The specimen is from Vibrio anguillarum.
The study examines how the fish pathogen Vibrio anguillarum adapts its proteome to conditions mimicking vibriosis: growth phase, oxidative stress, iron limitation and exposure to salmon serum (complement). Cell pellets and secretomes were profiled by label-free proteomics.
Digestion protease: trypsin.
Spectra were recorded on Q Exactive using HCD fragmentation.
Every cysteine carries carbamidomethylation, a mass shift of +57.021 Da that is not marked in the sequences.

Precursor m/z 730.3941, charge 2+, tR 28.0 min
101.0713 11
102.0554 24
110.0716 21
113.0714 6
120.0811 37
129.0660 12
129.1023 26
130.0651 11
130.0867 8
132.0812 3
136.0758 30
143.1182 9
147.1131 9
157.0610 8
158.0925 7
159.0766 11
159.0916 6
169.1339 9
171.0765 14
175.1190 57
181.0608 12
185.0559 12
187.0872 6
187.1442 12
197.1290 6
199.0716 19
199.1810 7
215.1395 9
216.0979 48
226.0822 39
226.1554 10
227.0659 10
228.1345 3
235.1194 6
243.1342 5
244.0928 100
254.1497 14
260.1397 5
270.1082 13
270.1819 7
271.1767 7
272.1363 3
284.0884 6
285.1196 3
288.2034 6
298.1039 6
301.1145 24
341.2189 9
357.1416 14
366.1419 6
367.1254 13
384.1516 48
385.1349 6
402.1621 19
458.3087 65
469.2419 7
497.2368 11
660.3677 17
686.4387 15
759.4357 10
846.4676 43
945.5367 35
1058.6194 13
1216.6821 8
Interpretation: NEGTIVSVSDGIIR [very high]
Chemical formula: C61H106N18O23
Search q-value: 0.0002
Species: Vibrio anguillarum
Fragment matches:
175.1190: y1+
288.2034: y2+
458.3087: y4+
660.3677: y6+
759.4357: y7+
846.4676: y8+
945.5367: y9+
1058.6194: y10+
1216.6821: y12+
244.0928: b2+
301.1145: b3+
402.1621: b4+
158.0925: y1-NH3+
271.1767: y2-NH3+
226.0822: b2-H2O+
227.0659: b2-NH3+
284.0884: b3-NH3+
384.1516: b4-H2O+
385.1349: b4-NH3+
497.2368: b5-H2O+
216.0979: a2+
159.0766: int. GT
187.1442: int. TI-CO
197.1290: int. TI-H2O
215.1395: int. TI
102.0554: imm. E